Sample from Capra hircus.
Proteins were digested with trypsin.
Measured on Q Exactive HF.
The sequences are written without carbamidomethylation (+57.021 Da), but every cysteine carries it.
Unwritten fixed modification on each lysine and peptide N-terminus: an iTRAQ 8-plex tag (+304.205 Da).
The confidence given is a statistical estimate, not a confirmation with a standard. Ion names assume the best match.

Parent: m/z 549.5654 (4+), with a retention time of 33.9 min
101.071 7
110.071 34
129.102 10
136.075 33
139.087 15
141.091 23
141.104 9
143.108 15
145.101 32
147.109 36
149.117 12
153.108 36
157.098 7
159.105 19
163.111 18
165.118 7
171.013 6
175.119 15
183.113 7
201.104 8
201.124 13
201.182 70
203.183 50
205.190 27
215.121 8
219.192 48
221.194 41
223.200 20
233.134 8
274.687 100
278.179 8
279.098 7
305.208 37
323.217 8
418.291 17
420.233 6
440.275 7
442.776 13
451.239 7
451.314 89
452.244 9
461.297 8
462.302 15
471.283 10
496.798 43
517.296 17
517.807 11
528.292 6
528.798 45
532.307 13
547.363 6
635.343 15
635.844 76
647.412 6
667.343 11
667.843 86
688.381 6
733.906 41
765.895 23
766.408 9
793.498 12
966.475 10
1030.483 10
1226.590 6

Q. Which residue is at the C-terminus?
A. K, that is, lysine.

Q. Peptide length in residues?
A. Number of residues: 11.

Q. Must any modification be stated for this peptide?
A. Yes, this peptide carries oxidation on M1.

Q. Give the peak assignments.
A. 274.687 is y2++, 451.314 is y1, 667.843 is b6++, 528.798 is b4++, 305.208 is tag ion, 136.075 is imm Y, 765.895 is b8-H2O++, 442.776 is b2++, 471.283 is b3++, 452.244 is b1

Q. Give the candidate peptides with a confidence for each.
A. M(ox)KGDYDITVPK - near certain

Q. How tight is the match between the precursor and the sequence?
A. The calculated m/z is 549.5682, so the error is -5.0 ppm.

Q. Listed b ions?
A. b1, b2, b3, b4 and b6.

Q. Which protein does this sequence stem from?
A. AHNAK nucleoprotein (AHNAK, A0A452EQJ4), residues 1589 to 1599 (other genes whose proteins hold it: 1).